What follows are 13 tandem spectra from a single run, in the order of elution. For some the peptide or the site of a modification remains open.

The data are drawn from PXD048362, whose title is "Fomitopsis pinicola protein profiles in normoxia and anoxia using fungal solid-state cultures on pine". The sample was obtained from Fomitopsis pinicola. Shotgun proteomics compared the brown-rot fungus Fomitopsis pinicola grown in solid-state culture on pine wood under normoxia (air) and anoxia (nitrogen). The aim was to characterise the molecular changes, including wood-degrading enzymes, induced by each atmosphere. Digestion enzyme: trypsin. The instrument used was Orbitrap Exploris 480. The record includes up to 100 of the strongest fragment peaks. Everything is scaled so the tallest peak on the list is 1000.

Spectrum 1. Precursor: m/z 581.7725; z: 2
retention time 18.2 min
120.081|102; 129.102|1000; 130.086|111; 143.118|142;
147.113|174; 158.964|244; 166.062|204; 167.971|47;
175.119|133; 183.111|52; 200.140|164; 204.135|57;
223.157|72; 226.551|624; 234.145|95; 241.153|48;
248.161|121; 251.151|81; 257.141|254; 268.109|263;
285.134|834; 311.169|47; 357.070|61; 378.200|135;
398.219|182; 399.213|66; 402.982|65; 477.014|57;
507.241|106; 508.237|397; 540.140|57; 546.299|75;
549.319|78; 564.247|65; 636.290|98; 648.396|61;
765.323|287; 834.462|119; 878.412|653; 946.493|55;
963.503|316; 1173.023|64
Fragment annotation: 129.10: y1-H2O, 285.13: b2, 878.41: y8, 508.24: y9²⁺, 765.32: y7, 257.14: a2, 398.22: b3, 147.11: y1, 378.20: y4, 130.09: y1-NH3, 507.24: y5, 120.08: imm F, 636.29: y6, 234.15: y2, 251.15: internal-HI, 223.16: internal-HI-CO
Assignment: FHIEEEGSSK, 99%
PTMs: none; Elemental formula: C50H75N13O19; Stretches of unproven order: G7-S8

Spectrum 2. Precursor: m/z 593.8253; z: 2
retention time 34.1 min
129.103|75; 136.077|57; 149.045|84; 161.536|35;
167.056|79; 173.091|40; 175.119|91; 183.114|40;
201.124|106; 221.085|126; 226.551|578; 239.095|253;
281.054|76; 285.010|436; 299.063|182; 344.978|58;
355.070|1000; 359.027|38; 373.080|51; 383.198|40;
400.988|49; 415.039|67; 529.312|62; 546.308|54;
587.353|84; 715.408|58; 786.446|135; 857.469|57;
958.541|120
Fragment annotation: 786.45: y7, 958.54: y9, 201.12: a2, 175.12: y1, 587.35: y5, 529.31: y10²⁺, 715.41: y6, 857.47: y8, 383.20: b4-H2O
Assignment: EVTAAQAELVR, 99%
PTMs: none; Elemental formula: C50H87N15O18; Stretches of unproven order: A7-V10

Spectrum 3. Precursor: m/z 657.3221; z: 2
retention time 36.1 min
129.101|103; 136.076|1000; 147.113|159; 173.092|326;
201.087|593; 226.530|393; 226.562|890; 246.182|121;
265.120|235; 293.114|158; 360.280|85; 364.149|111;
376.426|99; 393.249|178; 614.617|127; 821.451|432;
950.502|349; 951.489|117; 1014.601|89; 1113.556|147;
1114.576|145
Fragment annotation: 136.08: imm Y, 201.09: b2, 821.45: y8, 950.50: y9, 173.09: a2, 265.12: internal-EY-CO, 393.25: y3, 147.11: y1, 293.11: internal-EY, 1113.56: y10, 246.18: y2, 364.15: b3, 129.10: y1-H2O
Assignment: AEYEGGSQVFVK, 99%
PTMs: none; Elemental formula: C59H88N14O20; Stretches of unproven order: A1-E2, G5-V9

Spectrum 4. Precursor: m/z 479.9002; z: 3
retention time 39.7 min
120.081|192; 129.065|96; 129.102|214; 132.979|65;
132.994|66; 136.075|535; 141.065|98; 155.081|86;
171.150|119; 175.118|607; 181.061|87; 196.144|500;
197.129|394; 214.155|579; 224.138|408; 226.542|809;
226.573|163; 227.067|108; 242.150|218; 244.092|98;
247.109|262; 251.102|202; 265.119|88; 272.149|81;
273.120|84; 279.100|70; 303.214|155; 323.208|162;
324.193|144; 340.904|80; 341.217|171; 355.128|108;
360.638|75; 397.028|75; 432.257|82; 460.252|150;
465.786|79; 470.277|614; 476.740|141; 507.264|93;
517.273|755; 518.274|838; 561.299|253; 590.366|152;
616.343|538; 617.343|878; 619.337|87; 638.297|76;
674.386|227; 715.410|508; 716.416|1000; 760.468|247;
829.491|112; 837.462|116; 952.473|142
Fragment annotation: 175.12: y1, 136.08: imm Y, 561.30: y4, 674.39: y5, 303.21: y2, 952.47: y7, 476.74: y7²⁺, 355.13: b3-H2O, 227.07: b2-H2O, 432.26: y3, 272.15: y4-H2O²⁺
Assignment: EDQLDYLEEKR, 99%
PTMs: none; Elemental formula: C61H96N16O24; Stretches of unproven order: E1-L4, D5-Y6
Further peaks fit a co-eluting peptide: QLVVGGLDR (2+, m/z 478.78): 242.15: b2, 341.22: b3, 460.25: y4, 517.27: y5, 616.34: y6, 715.41: y7

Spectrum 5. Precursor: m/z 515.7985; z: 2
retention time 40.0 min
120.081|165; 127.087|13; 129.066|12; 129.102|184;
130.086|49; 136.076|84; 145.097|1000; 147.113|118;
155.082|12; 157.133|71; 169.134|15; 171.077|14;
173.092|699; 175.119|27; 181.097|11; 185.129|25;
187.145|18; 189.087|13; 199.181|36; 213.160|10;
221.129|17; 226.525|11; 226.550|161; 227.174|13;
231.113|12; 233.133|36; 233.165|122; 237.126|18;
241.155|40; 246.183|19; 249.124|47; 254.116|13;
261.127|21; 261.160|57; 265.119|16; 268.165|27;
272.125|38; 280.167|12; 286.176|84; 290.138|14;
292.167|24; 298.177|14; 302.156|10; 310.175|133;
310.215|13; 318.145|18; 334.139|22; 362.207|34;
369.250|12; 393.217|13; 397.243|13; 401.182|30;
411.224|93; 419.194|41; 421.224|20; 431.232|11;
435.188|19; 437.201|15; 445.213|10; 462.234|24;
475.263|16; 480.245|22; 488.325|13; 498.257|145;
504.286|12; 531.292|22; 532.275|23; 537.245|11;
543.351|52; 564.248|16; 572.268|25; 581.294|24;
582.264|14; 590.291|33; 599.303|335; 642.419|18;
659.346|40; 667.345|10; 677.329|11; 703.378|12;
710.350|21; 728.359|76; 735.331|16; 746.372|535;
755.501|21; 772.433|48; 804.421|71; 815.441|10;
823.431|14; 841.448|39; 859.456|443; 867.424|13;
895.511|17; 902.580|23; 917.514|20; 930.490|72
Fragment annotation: 804.42: y7, 199.18: a2, 590.29: y5, 175.12: y1, 917.51: y8, 475.26: y4, 310.22: b3-H2O, 227.17: b2, 703.38: y6
Assignment: ILTLDATQR, 90%
PTMs: none; Elemental formula: C44H79N13O15; Stretches of unproven order: A6-Q8
Further peaks fit a co-eluting peptide: TALFTSTYK (2+, m/z 516.27): 147.11: y1, 173.09: b2, 286.18: b3, 310.18: y2, 411.22: y3, 498.26: y4, 599.30: y5, 746.37: y6, 859.46: y7, 930.49: y8

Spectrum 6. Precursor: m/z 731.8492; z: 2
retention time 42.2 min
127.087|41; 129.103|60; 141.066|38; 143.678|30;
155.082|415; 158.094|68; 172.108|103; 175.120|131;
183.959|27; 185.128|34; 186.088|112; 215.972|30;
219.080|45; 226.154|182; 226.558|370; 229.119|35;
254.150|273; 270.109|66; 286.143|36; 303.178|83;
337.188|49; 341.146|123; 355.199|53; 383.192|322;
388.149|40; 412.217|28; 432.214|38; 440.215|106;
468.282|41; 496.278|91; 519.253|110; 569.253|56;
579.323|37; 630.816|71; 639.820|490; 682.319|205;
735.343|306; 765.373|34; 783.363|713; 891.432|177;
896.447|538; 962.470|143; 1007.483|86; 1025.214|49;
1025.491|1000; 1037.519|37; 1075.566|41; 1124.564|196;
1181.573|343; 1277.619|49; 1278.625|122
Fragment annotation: 735.34: y6, 891.43: y8, 962.47: y9, 175.12: y1, 186.09: b2, 158.09: a2, 1277.62: y12, 1075.57: y10, 388.15: b4
Assignment: NASDLAGVPQYGDR, 90%
PTMs: none; Elemental formula: C61H95N19O23; Stretches of unproven order: N1-A2, S3-D4, G7-V8, P9-D13

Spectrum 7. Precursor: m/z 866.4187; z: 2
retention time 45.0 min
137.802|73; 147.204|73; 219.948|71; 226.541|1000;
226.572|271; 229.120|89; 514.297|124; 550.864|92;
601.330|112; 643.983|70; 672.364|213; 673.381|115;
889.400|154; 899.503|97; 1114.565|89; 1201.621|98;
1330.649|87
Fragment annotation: 672.36: y6, 514.30: y4, 601.33: y5, 1201.62: y11, 899.50: y8, 1114.57: y10, 1330.65: y12
Assignment: WSQESSQNIASPELR, 99%
PTMs: none; Elemental formula: C73H114N22O27; Stretches of unproven order: W1-Q3, S6-Q7, N8-I9, P12-R15

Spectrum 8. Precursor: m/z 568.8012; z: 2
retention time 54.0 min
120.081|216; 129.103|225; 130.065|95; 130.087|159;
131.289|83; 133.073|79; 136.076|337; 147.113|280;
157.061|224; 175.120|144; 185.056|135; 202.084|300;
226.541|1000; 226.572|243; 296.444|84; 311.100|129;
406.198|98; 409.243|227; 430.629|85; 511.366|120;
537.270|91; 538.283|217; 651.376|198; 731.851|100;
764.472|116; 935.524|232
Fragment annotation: 136.08: imm Y, 202.08: b2, 147.11: y1, 935.52: y8, 409.24: y3, 129.10: y1-H2O, 538.28: y4, 651.38: y5, 130.09: y1-NH3, 185.06: b2-NH3, 406.20: internal-LEY
Assignment: SNGNLLEYVK, 99%
PTMs: none; Elemental formula: C50H81N13O17; Stretches of unproven order: S1-N2, G3-L5, Y8-V9

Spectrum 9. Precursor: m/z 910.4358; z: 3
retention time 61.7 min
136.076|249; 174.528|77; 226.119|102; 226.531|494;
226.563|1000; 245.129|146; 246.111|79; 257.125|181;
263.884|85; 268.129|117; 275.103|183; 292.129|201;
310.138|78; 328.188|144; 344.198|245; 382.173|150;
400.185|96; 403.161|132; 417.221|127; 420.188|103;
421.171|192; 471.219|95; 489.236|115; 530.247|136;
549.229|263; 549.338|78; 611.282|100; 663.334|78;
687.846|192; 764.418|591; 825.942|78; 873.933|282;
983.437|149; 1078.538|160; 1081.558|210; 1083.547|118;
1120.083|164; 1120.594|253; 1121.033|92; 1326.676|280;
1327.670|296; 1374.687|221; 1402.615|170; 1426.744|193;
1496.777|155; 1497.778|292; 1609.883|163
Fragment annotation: 764.42: y7, 873.93: y17²⁺, 549.23: b4, 136.08: imm Y, 1374.69: y13, 421.17: b3, 687.85: y13²⁺, 275.10: b2-H2O, 1078.54: y10, 983.44: b8, 403.16: b3-H2O, 417.22: y4, 420.19: internal-YQQ, 611.28: internal-PQAQAD
Assignment: (ac)-SYQQLTGYPSSTPQAQADPHLGNAR, 90%
PTMs: acetylation on the N-terminus; Elemental formula: C117H177N35O41; Stretches of unproven order: S1-Q3, L5-Y8, P9-T12, P13-A15, Q16-D18, P19-L21, G22-R25

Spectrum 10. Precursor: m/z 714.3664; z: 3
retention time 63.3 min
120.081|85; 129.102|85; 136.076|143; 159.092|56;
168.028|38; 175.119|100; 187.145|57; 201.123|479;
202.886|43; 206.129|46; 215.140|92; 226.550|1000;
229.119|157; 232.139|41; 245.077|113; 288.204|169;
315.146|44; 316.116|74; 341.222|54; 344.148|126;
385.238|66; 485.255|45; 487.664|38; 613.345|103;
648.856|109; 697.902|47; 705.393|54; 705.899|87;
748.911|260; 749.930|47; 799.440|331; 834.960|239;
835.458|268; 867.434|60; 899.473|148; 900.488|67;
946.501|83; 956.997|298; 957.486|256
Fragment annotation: 201.12: a2, 799.44: y15²⁺, 957.00: y18²⁺, 835.46: y16²⁺ iso1, 748.91: y14²⁺, 834.96: y16²⁺, 288.20: y2, 229.12: b2, 899.47: y17²⁺, 344.15: b3, 245.08: internal-DE, 648.86: y12²⁺, 613.35: y11²⁺, 175.12: y1, 705.90: y13²⁺ iso1, 316.12: internal-DEA, 385.24: y6²⁺, 705.39: y13²⁺
Assignment: DLDEATSLAAAQADRPVEIR, 99%
PTMs: none; Elemental formula: C89H149N27O34; Stretches of unproven order: D1-L2, A10-D14, R15-E18

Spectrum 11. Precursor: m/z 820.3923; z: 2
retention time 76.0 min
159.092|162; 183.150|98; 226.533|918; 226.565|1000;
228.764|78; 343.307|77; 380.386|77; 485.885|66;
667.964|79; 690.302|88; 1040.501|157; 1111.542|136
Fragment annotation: 159.09: imm W, 1040.50: y8, 1111.54: y9
Assignment: ITENAAAEFSC(cam)IWK, 60%; alternatively something unlisted, 40%

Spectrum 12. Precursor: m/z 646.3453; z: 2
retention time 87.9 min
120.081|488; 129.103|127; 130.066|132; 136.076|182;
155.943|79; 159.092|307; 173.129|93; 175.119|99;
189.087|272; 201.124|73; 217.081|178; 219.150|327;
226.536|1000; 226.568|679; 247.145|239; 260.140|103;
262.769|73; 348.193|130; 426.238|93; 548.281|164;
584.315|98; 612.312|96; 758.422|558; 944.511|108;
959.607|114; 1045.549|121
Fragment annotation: 758.42: y6, 120.08: imm F, 219.15: a2, 159.09: imm W, 247.15: b2, 548.28: y4, 348.19: b3, 129.10: y1-H2O, 1045.55: y8, 612.31: internal-PLTNW, 426.24: internal-PLTN
Assignment: VFTWPLTNWK, 90%
PTMs: none; Elemental formula: C65H90N14O14; Stretches of unproven order: V1-F2, P5-L6, T7-K10

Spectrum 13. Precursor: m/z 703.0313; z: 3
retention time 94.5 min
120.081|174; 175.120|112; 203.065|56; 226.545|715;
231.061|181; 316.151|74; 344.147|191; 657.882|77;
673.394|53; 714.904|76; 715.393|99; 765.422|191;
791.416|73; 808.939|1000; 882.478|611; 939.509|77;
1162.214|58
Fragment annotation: 808.94: y16²⁺, 882.48: y17²⁺, 344.15: b3, 765.42: y15²⁺, 231.06: b2, 120.08: imm F, 175.12: y1, 657.88: y13²⁺, 714.90: y14²⁺, 316.15: a3, 203.07: a2, 673.39: y7
Assignment: DDLFSTNASVIRDLATAAAR, 90%
PTMs: none; Elemental formula: C89H147N27O32; Stretches of unproven order: A8-D13, L14-A19